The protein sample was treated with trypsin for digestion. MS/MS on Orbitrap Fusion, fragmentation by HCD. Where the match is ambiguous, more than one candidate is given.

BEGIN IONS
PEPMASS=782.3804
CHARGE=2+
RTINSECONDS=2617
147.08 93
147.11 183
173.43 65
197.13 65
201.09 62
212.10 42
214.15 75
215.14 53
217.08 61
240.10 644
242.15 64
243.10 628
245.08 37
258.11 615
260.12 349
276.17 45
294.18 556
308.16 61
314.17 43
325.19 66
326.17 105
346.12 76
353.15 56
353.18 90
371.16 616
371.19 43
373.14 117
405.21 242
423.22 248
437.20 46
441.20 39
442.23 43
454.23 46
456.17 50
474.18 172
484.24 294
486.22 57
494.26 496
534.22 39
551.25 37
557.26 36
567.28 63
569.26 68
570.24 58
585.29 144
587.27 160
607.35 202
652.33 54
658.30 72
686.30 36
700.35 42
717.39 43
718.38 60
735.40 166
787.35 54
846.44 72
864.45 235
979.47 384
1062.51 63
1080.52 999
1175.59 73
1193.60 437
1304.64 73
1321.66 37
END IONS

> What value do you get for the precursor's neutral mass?
Take the m/z, subtract 1.00728, multiply what remains by 2, and you get 1562.746 Da.

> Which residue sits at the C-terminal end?
K, that is, lysine.

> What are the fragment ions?
mz,ion
147.11,y1
294.18,y2
423.22,y3
494.26,y4
607.35,y5
735.40,y6
864.45,y7
979.47,y8
1080.52,y9
1193.60,y10
1321.66,y11
243.10,b2
371.16,b3
484.24,b4
585.29,b5
276.17,y2-H2O
405.21,y3-H2O
717.39,y6-H2O
718.38,y6-NH3
846.44,y7-H2O
1062.51,y9-H2O
1175.59,y10-H2O
1304.64,y11-NH3
652.33,y11-H2O²⁺
353.15,b3-H2O
567.28,b5-H2O
197.13,int LT-H2O
201.09,int AE
214.15,int QL-CO
215.14,int LT
217.08,int TD
240.10,int EQ-H2O
242.15,int QL
245.08,int DE
258.11,int EQ
314.17,int IAE
346.12,int TDE
353.18,int EQL-H2O
371.19,int EQL
373.14,int DEQ
442.23,int EQIA
474.18,int TDEQ
486.22,int DEQI

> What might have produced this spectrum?
(ac)-AEQLTDEQIAEFK
Match confidence: firm
Also possible: nothing close

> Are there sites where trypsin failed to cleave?
No, none.

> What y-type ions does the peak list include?
y1, y2, y3, y4, y5, y6, y7, y8, y9, y10 and y11.

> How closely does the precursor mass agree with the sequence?
The theoretical value, m/z 782.3805, yields a relative error of -0.1 ppm.